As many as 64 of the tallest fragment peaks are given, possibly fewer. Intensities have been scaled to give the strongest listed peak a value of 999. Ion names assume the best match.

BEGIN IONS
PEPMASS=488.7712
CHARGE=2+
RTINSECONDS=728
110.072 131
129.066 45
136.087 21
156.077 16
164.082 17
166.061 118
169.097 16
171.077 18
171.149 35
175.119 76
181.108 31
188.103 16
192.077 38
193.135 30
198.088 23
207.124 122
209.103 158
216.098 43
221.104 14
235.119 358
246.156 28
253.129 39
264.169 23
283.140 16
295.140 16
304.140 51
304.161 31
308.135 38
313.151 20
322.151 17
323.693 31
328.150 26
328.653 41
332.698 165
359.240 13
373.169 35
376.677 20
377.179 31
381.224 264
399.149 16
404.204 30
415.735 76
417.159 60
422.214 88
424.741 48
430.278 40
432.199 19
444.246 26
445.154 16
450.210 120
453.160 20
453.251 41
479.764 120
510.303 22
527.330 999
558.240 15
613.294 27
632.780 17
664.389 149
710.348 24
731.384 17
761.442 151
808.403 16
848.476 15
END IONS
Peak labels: y1 (175.119); y2 (246.156); y3 (359.240); y4 (430.278); y5 (527.330); y5++ (264.169); y6 (664.389); y6++ (332.698); y7 (761.442); y7++ (381.224); y8 (848.476); y8++ (424.741); y9++ (453.251); b2 (129.066); b3 (216.098); b4 (313.151); b5 (450.210); b8 (731.384); y5-NH3 (510.303); y8-H2O++ (415.735); y9-H2O++ (444.246); b3-H2O (198.088); b4-H2O (295.140); b5-H2O (432.199); a3 (188.103); a5 (422.214); precursor-H2O++ (479.764); int PA (169.097); int PH-CO (207.124); int PH (235.119); int SPH-H2O (304.140); int SPH (322.151); imm(H) (110.072)
Peptide: AGSPHPAIAR, probability 99%
Modifications: none
Explained intensity: 76%
Bonds covered: 9 of 9
Residues whose order the peaks leave open: none

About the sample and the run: Sample from Homo sapiens. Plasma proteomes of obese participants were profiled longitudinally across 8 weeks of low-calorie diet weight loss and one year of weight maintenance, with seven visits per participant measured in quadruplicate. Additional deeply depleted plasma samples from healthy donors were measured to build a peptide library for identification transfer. The sample: material: blood plasma. Fragmentation method: HCD.